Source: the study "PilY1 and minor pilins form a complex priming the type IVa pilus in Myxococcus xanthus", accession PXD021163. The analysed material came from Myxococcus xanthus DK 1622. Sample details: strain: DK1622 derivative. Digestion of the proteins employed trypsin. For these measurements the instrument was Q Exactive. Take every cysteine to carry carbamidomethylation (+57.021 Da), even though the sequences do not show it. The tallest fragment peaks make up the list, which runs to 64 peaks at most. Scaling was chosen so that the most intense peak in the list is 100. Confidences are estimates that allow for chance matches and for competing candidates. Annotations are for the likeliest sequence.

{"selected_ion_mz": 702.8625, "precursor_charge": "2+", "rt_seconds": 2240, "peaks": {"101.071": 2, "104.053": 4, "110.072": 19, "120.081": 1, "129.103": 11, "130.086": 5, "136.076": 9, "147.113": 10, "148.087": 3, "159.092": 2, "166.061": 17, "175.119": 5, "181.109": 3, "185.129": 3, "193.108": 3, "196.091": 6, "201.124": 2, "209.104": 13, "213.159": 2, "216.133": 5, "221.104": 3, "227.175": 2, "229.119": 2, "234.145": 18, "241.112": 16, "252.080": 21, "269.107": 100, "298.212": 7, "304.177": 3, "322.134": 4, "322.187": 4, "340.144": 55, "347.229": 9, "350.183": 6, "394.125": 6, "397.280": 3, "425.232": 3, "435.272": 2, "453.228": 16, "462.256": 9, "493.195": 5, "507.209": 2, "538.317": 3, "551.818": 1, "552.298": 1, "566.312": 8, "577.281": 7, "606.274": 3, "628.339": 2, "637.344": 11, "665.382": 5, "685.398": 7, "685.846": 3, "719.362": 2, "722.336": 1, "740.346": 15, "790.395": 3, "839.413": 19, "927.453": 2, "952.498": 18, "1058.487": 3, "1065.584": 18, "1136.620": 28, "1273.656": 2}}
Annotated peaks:
  104.053 imm. M
  110.072 imm. H
  129.103 y1-H2O
  130.086 y1-NH3
  136.076 imm. Y
  147.113 y1
  181.109 internal HA-CO
  185.129 internal AL
  201.124 internal LS
  209.104 internal HA
  213.159 internal IV
  216.133 y2-H2O
  227.175 internal LI
  229.119 internal DL
  234.145 y2
  241.112 a2
  269.107 b2
  298.212 internal ALI
  322.134 b3-H2O
  322.187 internal HAL
  340.144 b3
  347.229 y3
  394.125 internal YDD
  397.280 internal ALIV
  425.232 a4
  435.272 internal HALI
  453.228 b4
  462.256 y4
  493.195 internal VYDD
  507.209 internal YDDL
  538.317 a5
  566.312 b5
  577.281 y5
  628.339 y11-H2O++
  637.344 y11++
  665.382 b6
  722.336 y6-H2O
  740.346 y6
  839.413 y7
  952.498 y8
  1065.584 y9
  1136.620 y10
Proposed sequence: MHALIVYDDLSK
Posterior probability: 0.99
Alternative assignments: n/a
PTMs: none; Calculated mass: 1403.7119 Da; Precursor mass error: -1.0 ppm; Share of listed intensity explained: 83%; Cleavages seen: 11 of 11; Source protein: ATP synthase subunit alpha (atpA, Q1CWT2); Residues: 254-265